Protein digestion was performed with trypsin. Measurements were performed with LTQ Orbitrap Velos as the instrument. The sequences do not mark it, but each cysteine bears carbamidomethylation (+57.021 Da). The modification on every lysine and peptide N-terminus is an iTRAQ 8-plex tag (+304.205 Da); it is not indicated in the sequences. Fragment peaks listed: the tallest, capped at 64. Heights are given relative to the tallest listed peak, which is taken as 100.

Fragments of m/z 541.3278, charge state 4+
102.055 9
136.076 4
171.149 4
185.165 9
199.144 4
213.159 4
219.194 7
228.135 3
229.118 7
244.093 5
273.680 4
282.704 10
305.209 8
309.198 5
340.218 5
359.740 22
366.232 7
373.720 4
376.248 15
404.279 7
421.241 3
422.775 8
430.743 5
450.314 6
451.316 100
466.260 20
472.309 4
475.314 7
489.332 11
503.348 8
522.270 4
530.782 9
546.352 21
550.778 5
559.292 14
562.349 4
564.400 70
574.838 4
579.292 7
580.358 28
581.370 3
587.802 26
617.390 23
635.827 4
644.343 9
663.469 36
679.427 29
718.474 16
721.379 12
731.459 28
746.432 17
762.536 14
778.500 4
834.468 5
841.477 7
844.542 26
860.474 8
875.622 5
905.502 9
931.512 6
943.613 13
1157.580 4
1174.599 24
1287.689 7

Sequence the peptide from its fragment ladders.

Since the precursor at m/z 541.3278 has charge 4+, its neutral mass is 2161.282 Da.

Reading the y ions from the C-terminus, with water plus a proton (19.018) as the start:
y1 451.316: +432.298 = K(+304.21)
y2 564.400: +113.084 = L/I
y3 663.469: +99.069 = V
y4 762.536: +99.067 = V
y5 875.622: +113.086 = L/I
What remains between the final y ion and the whole peptide (MH+)? 1286.67 = a stretch of undetermined residues

b-ion ladder, read starting at the N-terminus, from a single proton (1.007):
b1 376.248: +375.241 = A with the terminal +304.21
b2 489.332: +113.084 = L/I
b3 546.352: +57.020 = G
b4 617.390: +71.038 = A
b5 746.432: +129.042 = E
b6 860.474: +114.042 = N
b7 931.512: +71.038 = A
b(n) 1174.599: +243.087 = possibly D + Q, or E + N, or G + W
b(n) 1287.689: +113.090 = L/I

Together the steps give ALGAENA[243.087]LLVVLK, with each open stretch written as its mass. Any L could be I.

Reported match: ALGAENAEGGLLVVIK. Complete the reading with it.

243.087: EGG, 243.086 by calculation
The peptide's calculated mass is 2161.293 Da.

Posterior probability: 99%
Peaks accounted for: 102.055 [imm. E]; 171.149 [internal VV-CO]; 185.165 [internal LV-CO]; 199.144 [internal VV]; 213.159 [internal LV]; 228.135 [internal GGL]; 244.093 [internal EN]; 282.704 [y(2)^2]; 305.209 [tag ion]; 376.248 [b(1)]; 451.316 [y(1)]; 489.332 [b(2)]; 546.352 [b(3)]; 564.400 [y(2)]; 617.390 [b(4)]; 663.469 [y(3)]; 746.432 [b(5)]; 762.536 [y(4)]; 860.474 [b(6)]; 875.622 [y(5)]; 931.512 [b(7)]; 1157.580 [b(10)-NH3]; 1174.599 [b(10)]; 1287.689 [b(11)]